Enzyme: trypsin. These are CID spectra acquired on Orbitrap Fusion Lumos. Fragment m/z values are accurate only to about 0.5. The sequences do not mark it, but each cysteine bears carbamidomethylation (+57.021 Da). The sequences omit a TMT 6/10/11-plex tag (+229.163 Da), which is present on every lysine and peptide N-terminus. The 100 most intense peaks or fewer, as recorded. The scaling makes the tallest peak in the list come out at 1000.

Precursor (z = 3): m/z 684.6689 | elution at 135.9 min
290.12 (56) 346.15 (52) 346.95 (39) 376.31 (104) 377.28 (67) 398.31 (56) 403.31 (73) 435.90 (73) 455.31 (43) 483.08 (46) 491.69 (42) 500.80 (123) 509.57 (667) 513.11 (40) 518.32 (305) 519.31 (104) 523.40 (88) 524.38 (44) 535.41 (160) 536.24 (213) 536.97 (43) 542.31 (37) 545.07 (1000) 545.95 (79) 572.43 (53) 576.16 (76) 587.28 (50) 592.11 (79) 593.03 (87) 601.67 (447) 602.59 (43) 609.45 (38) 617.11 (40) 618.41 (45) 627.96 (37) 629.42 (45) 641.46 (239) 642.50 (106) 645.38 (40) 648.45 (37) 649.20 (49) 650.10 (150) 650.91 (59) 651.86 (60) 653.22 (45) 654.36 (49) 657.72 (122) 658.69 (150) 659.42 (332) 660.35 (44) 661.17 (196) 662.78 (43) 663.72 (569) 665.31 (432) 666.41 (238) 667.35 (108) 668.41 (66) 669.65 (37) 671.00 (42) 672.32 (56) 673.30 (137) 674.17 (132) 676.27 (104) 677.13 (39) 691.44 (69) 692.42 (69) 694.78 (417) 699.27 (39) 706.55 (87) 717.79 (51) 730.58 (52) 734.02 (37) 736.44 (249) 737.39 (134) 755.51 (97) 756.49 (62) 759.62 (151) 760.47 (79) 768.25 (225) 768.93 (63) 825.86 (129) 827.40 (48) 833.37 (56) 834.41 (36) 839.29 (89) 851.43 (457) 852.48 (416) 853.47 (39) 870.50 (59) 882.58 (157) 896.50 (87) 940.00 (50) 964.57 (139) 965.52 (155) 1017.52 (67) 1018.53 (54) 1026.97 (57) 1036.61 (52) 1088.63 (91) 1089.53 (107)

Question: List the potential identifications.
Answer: PAGSVNDM[Oxidation]ALDAFDLDR [confident]

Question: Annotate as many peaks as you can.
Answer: {"545.07": "b(9) 2+", "509.57": "b(8) 2+", "851.43": "y(7)", "601.67": "b(10) 2+", "665.31": "y(5)", "694.78": "b(12) 2+", "518.32": "y(4)", "736.44": "y(6)", "641.46": "b(5)", "666.41": "y(5) 13C", "768.25": "b(13) 2+", "964.57": "y(8)", "737.39": "y(6) 13C", "642.50": "b(5) 13C", "519.31": "y(4) 13C", "755.51": "b(6)", "1088.63": "b(9)", "706.55": "y(12) 2+", "403.31": "y(3)", "1017.52": "b(8)", "756.49": "b(6) 13C", "870.50": "b(7)", "398.31": "b(2)", "290.12": "y(2)", "455.31": "b(3)", "542.31": "b(4)"}

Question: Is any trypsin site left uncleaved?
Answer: None present.

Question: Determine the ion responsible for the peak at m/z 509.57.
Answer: The signal at m/z 509.57 corresponds to b(8) 2+, namely the first 8 residues (PAGSVNDM), charge 2+.

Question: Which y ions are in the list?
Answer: y2, y3, y4, y5, y6, y7, y8 and y12.

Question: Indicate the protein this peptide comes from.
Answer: Ena/VASP-like protein (EVL, Q9UI08), residues 366 to 382.